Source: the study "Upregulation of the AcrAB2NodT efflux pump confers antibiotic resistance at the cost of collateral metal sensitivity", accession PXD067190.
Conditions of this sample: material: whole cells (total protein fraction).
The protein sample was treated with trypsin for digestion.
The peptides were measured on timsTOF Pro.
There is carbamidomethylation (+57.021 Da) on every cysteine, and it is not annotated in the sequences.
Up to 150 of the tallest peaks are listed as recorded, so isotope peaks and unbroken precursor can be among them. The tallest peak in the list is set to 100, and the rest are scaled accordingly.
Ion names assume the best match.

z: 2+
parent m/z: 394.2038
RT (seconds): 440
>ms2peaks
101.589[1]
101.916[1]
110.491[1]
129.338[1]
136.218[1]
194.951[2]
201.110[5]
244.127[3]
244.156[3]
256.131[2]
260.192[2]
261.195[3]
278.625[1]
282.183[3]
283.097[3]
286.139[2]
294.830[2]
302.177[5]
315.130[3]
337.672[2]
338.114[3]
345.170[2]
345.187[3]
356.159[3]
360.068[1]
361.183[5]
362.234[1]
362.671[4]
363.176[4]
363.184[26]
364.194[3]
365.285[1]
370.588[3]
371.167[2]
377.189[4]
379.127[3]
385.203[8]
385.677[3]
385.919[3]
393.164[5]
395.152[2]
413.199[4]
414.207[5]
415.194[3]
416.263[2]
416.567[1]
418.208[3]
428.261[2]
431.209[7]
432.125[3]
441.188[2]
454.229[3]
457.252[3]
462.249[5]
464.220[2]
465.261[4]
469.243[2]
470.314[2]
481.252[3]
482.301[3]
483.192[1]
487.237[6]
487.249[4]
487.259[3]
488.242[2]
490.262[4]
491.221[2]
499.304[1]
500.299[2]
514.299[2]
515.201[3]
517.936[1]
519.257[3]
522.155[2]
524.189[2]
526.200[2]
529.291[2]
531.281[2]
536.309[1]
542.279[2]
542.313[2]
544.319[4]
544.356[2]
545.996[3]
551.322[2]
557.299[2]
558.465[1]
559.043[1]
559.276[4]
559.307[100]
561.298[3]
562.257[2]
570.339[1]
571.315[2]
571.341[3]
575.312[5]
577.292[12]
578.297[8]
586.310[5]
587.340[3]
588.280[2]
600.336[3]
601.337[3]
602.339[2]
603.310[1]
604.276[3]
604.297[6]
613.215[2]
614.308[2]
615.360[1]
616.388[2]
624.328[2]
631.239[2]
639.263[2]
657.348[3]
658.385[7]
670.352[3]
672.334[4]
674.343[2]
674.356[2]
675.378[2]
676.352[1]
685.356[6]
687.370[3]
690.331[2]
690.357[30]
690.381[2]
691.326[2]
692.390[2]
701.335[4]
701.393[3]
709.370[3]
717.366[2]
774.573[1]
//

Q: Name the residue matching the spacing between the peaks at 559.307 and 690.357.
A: It works out to 131.050, which fits methionine (M) (residue mass 131.040).

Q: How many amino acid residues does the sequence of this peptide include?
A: The peptide is 7 residues long.

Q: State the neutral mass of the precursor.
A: (m/z − 1.00728) × 2 = 786.393 Da.

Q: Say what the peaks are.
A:
363.184  y3 +SEK
462.249  y4 +V
559.307  y5 +P
690.357  y6 +M
345.170  y3-H2O
542.279  y5-NH3
672.334  y6-H2O
385.203  precursor-H2O^2

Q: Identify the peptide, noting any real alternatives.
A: PMPVSEK (confidence 0.90)

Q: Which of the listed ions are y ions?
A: y3, y4, y5 and y6.

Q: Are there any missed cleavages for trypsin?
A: None.